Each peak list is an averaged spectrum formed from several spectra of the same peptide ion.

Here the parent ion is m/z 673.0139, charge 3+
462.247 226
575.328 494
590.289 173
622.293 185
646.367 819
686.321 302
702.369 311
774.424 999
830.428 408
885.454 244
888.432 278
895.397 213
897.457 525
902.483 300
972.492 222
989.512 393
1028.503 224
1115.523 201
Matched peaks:
462.25 → y4
575.33 → y5
646.37 → y6
774.42 → y7
902.48 → y8
989.51 → y9
888.43 → y16^2
897.46 → b8
1115.52 → b10
622.29 → b11^2
686.32 → b12^2
885.45 → y8-NH3
972.49 → y9-NH3
Putative IDs: {"IQKPDLSDMSQQALDSLK": "highly likely, 90%"}
Calculated monoisotopic mass: 2016.0198 Da
Bond coverage: 8 of 17

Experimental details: The analysed material came from Zea mays. Fragmentation used: CID.